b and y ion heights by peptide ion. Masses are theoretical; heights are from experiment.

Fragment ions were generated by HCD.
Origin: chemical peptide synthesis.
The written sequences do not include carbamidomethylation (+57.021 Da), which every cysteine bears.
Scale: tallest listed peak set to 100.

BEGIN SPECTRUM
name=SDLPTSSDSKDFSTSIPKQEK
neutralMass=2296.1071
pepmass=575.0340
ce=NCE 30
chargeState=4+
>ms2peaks
147.113(9)(y(1)) 203.066(44)(b(2))
276.155(4)(y(2)) 315.184(23)(y(5)²⁺)
316.150(12)(b(3)) 371.727(1)(y(6)²⁺)
404.214(8)(y(3)) 413.203(2)(b(4))
415.243(2)(y(7)²⁺) 465.766(3)(y(8)²⁺)
469.921(1)(y(12)³⁺) 498.931(10)(y(13)³⁺)
509.282(3)(y(9)²⁺) 532.309(5)(y(4))
537.274(2)(y(14)³⁺) 566.284(7)(y(15)³⁺)
582.817(4)(y(10)²⁺) 595.295(5)(y(16)³⁺)
601.283(1)(b(6)) 628.978(13)(y(17)³⁺)
629.362(100)(y(5)) 640.330(9)(y(11)²⁺)
661.329(58)(y(18)³⁺) 699.023(4)(y(19)³⁺)
704.378(4)(y(12)²⁺) 742.446(7)(y(6))
747.894(8)(y(13)²⁺) 805.407(5)(y(14)²⁺)
829.478(11)(y(7)) 848.923(9)(y(15)²⁺)
892.439(27)(y(16)²⁺) 930.525(7)(y(8))
942.963(25)(y(17)²⁺) 991.489(2)(y(18)²⁺)
1017.557(8)(y(9))
END SPECTRUM

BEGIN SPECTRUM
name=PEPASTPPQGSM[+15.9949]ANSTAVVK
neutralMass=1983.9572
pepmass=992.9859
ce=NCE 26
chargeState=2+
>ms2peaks
147.113(2)(y(1)) 227.103(5)(b(2))
246.181(4)(y(2)) 324.155(2)(b(3))
345.250(2)(y(3)) 395.193(9)(b(4))
416.287(2)(y(4)) 482.225(6)(b(5))
517.334(1)(y(5)) 583.272(35)(b(6))
604.366(1)(y(6)) 653.327(1)(y(13)²⁺)
680.325(2)(b(7)) 701.853(34)(y(14)²⁺)
718.409(1)(y(7)) 752.377(2)(y(15)²⁺)
789.446(1)(y(8)) 879.938(100)(y(18)²⁺)
905.436(3)(b(9)) 944.459(3)(y(19)²⁺)
962.458(1)(b(10)) 1023.514(1)(y(10))
1049.490(1)(b(11)) 1080.535(4)(y(11))
1267.562(1)(b(13)) 1305.647(5)(y(13))
1402.699(43)(y(14)) 1503.747(4)(y(15))
1590.779(2)(y(16))
END SPECTRUM

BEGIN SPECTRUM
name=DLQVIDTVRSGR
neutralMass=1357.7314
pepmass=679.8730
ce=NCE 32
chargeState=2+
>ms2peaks
175.119(8)(y(1)) 229.118(14)(b(2))
232.140(2)(y(2)) 319.172(8)(y(3))
338.198(66)(y(6)²⁺) 357.177(38)(b(3))
395.712(4)(y(7)²⁺) 452.254(5)(y(8)²⁺)
456.245(19)(b(4)) 475.274(2)(y(4))
501.788(8)(y(9)²⁺) 565.817(15)(y(10)²⁺)
569.329(3)(b(5)) 574.342(2)(y(5))
622.359(100)(y(11)²⁺) 675.390(16)(y(6))
684.356(2)(b(6)) 785.404(1)(b(7))
790.417(9)(y(7)) 903.501(11)(y(8))
1002.569(6)(y(9)) 1040.573(2)(b(9))
1130.628(1)(y(10)) 1184.627(3)(b(11))
END SPECTRUM

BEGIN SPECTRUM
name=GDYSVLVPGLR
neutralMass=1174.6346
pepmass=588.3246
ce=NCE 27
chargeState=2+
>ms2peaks
173.056(2)(b(2)) 175.119(2)(y(1))
288.203(1)(y(2)) 336.119(8)(b(3))
345.224(1)(y(3)) 377.253(1)(y(7)²⁺)
423.151(8)(b(4)) 442.277(73)(y(4))
502.300(1)(y(9)²⁺) 522.219(7)(b(5))
541.346(46)(y(5)) 635.304(7)(b(6))
654.430(100)(y(6)) 734.372(3)(b(7))
753.498(25)(y(7)) 840.530(26)(y(8))
1003.594(2)(y(9))
END SPECTRUM

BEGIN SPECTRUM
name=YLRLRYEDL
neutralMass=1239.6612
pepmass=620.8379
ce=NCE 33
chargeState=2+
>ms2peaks
132.102(6)(y(1)) 247.129(6)(y(2))
277.155(4)(b(2)) 351.724(11)(b(5)²⁺)
433.256(7)(b(3)) 497.777(24)(b(7)²⁺)
555.291(100)(b(8)²⁺) 695.336(5)(y(5))
808.420(15)(y(6))
END SPECTRUM

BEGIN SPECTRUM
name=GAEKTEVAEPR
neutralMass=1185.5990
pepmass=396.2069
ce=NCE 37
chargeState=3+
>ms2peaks
129.066(17)(b(2)) 136.589(4)(y(2)²⁺)
175.119(43)(y(1)) 258.108(3)(b(3))
272.172(100)(y(2)) 386.203(4)(b(4))
401.209(16)(y(7)²⁺) 401.214(16)(y(3))
472.251(66)(y(4)) 487.251(7)(b(5))
571.320(15)(y(5)) 616.294(12)(b(6))
700.362(8)(y(6)) 715.362(1)(b(7))
801.410(16)(y(7))
END SPECTRUM

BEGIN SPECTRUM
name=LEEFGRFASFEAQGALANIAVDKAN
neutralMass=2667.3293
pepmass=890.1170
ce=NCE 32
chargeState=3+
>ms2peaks
133.061(35)(y(1)) 243.134(41)(b(2))
332.193(57)(y(3)) 372.177(16)(b(3))
447.220(76)(y(4)) 519.256(19)(b(9)²⁺)
546.288(72)(y(5)) 617.325(100)(y(6))
657.312(40)(b(11)²⁺) 692.830(14)(b(12)²⁺)
730.409(46)(y(7)) 732.367(22)(b(6))
785.370(89)(b(14)²⁺) 844.452(55)(y(8))
877.431(14)(b(16)²⁺) 879.436(19)(b(7))
915.489(69)(y(9)) 950.473(43)(b(8))
1028.573(48)(y(10)) 1037.505(46)(b(9))
1156.632(47)(y(12)) 1184.573(38)(b(10))
1313.616(69)(b(11)) 1384.653(48)(b(12))
1512.712(32)(b(13))
END SPECTRUM

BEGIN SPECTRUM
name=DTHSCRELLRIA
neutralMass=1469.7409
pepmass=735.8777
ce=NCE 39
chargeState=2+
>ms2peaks
203.139(9)(y(2)) 217.082(5)(b(2))
354.141(27)(b(3)) 359.240(17)(y(3))
441.173(11)(b(4)) 443.677(25)(b(7)²⁺)
472.324(12)(y(4)) 500.219(18)(b(8)²⁺)
515.795(6)(y(8)²⁺) 556.761(9)(b(9)²⁺)
559.311(8)(y(9)²⁺) 585.408(23)(y(5))
627.840(13)(y(10)²⁺) 634.812(27)(b(10)²⁺)
678.364(100)(y(11)²⁺) 691.354(5)(b(11)²⁺)
714.451(18)(y(6)) 757.305(5)(b(6))
886.347(10)(b(7)) 999.431(8)(b(8))
1112.515(7)(b(9))
END SPECTRUM

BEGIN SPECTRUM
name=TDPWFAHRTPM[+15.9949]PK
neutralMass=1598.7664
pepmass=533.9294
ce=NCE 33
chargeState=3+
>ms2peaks
147.113(10)(y(1)) 217.082(44)(b(2))
244.166(33)(y(2)) 373.205(1)(y(6)²⁺)
441.734(9)(y(7)²⁺) 477.253(20)(y(8)²⁺)
488.254(9)(y(4)) 550.787(100)(y(9)²⁺)
589.301(6)(y(5)) 643.827(100)(y(10)²⁺)
692.353(93)(y(11)²⁺) 745.403(8)(y(6))
749.867(5)(y(12)²⁺) 882.461(8)(y(7))
953.499(11)(y(8)) 1100.567(10)(y(9))
END SPECTRUM

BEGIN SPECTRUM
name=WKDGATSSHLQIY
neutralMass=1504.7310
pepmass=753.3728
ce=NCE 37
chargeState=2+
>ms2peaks
182.081(100)(y(1)) 295.165(49)(y(2))
315.182(57)(b(2)) 430.208(63)(b(3))
485.723(74)(b(9)²⁺) 542.265(54)(b(10)²⁺)
558.267(15)(b(5)) 606.294(41)(b(11)²⁺)
673.367(11)(y(5)) 760.399(11)(y(6))
833.379(33)(b(8)) 970.438(36)(b(9))
1076.537(12)(y(10)) 1083.522(43)(b(10))
1191.564(41)(y(11)) 1211.580(15)(b(11))
END SPECTRUM

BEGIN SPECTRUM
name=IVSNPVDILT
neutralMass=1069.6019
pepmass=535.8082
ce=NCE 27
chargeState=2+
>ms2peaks
120.066(69)(y(1)) 213.160(41)(b(2))
233.150(41)(y(2)) 414.235(8)(b(4))
511.287(9)(b(5)) 657.382(7)(y(6))
725.383(100)(b(7)) 838.467(80)(b(8))
951.551(12)(b(9))
END SPECTRUM

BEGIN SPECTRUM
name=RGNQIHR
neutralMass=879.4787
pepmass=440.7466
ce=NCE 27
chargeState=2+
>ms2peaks
175.119(100)(y(1)) 312.178(6)(y(2))
328.173(1)(b(3)) 353.691(14)(b(6)²⁺)
362.696(5)(y(6)²⁺) 425.262(2)(y(3))
456.231(10)(b(4)) 553.320(4)(y(4))
569.315(21)(b(5)) 667.363(11)(y(5))
706.374(79)(b(6)) 724.385(25)(y(6))
END SPECTRUM

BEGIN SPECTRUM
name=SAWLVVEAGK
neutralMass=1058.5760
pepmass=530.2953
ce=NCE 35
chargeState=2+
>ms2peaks
147.113(28)(y(1)) 159.076(23)(b(2))
204.134(20)(y(2)) 275.171(46)(y(3))
345.156(49)(b(3)) 404.214(30)(y(4))
451.261(4)(y(8)²⁺) 458.240(14)(b(4))
503.282(54)(y(5)) 557.308(3)(b(5))
602.351(100)(y(6)) 715.435(72)(y(7))
785.419(3)(b(7)) 901.514(22)(y(8))
END SPECTRUM